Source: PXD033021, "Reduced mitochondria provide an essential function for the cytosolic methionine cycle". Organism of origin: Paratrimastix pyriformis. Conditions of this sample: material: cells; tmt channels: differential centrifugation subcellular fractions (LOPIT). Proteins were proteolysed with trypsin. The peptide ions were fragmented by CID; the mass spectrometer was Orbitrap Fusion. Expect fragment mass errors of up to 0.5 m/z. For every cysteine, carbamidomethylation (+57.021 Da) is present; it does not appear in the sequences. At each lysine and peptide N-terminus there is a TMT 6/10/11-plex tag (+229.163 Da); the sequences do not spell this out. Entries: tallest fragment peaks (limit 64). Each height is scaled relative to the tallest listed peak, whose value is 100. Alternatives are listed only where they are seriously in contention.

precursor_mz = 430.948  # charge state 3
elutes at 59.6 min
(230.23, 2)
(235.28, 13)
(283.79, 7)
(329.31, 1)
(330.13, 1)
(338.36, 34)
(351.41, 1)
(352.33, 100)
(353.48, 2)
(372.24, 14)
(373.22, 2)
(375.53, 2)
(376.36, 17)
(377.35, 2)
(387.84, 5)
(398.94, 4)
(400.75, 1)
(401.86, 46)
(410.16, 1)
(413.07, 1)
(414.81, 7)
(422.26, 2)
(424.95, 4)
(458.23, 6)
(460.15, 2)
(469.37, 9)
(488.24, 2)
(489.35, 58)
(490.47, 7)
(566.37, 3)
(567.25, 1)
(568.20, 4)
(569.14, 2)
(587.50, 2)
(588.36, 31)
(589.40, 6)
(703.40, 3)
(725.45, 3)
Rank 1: AAPPHVLK (near certain)
PTMs: only the fixed ones | Elemental formula: C55[13C]8H105N13[15N]2O13 | Calculated mass: 1289.8225 Da | Intensity explained: 81% | Bond coverage: 6 of 7 | Protein: DNA-directed RNA polymerase III subunit RPC9 (PAPYR_94, A0ABQ8UXP9) | Taxon: Paratrimastix pyriformis | Neutral mass: 1289.822 Da
Explained peaks: [(235.28, "b3 2+"), (283.79, "b4 2+"), (352.33, "b5 2+"), (372.24, "b2"), (373.22, "b2 isotope"), (376.36, "y1"), (377.35, "y1 isotope"), (401.86, "b6 2+"), (424.95, "precursor-H2O 3+"), (458.23, "b7 2+"), (469.37, "b3"), (489.35, "y2"), (490.47, "y2 isotope"), (566.37, "b4"), (567.25, "b4 isotope"), (588.36, "y3"), (589.40, "y3 isotope"), (703.40, "b5"), (725.45, "y4")]